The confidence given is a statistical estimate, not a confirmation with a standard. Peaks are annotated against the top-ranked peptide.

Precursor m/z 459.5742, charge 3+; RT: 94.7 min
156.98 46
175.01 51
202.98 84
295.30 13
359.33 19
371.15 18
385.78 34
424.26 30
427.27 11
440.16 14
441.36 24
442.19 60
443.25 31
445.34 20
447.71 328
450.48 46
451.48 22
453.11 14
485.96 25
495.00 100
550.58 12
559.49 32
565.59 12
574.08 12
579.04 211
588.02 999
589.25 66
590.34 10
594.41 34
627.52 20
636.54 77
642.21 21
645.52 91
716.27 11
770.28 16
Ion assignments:
442.19: y4
495.00: y9(2+)
559.49: y10(2+) +E
588.02: y11(2+) +G
645.52: y12(2+) +D
202.98: b2 +SD
424.26: y4-H2O
579.04: y11-H2O(2+)
642.21: b7-H2O
385.78: b8-H2O(2+)
175.01: a2
Shortlist:
1) SDGESALKFPTPK - 99%
Elemental formula: C61H97N15O21 | Calculated monoisotopic mass: 1375.6983 Da | Precursor error: +1.8 ppm | Intensity explained: 66% | Precursor neutral mass: 1375.701 Da | Order not fixed by the main ion series: S5-F9, P10-K13

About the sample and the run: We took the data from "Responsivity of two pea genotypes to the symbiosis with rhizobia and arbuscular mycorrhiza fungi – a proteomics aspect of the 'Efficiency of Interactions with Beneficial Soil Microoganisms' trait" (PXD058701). The sample was prepared from Lathyrus oleraceus. Sample conditions: strain: k-3358 (low responsive); material: root; treatment: Rhizobium leguminosarum bv. viciae RCAM 1026 + arbuscular mycorrhizal fungi; time: 4 weeks growth; medium: non-sterile soil. The enzyme used for digestion was trypsin. The measurements used LTQ Orbitrap as the mass spectrometer and CID for fragmentation. MS2 resolution: low (0.5 m/z tolerance).